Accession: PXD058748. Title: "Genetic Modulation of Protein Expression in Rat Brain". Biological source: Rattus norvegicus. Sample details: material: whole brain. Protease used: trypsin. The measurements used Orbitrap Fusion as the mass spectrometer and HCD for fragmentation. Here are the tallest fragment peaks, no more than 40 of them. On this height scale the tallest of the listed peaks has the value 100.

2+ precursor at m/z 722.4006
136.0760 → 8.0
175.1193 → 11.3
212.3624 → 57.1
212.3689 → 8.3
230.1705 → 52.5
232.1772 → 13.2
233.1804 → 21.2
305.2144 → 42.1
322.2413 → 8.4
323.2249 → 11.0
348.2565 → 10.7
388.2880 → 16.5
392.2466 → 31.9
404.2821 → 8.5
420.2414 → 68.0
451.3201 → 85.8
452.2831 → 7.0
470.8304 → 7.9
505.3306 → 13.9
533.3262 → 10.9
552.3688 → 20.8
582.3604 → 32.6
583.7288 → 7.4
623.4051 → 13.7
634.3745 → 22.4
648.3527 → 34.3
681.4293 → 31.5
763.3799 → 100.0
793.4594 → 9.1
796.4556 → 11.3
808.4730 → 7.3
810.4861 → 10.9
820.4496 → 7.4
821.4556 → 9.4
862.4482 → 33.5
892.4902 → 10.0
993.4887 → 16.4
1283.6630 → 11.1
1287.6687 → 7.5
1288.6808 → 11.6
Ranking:
1. [TMTpro]-DLDDVMK[TMTpro], probability 90%
Modifications: a TMTpro tag on the N-terminus and a TMTpro tag on K7
Molecular formula: C50[13C]14H108N10[15N]4O20S
Calculated mass: 1442.7936 Da
Share of listed intensity explained: 57%
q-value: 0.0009
Neutral mass: 1442.787 Da
Stretches of unproven order: none
Fragment ions: 305.2144: tag ion; 392.2466: a1; 420.2414: b1; 451.3201: y1; 505.3306: a2; 533.3262: b2; 582.3604: y2; 648.3527: b3; 681.4293: y3; 763.3799: b4; 796.4556: y4; 862.4482: b5; 993.4887: b6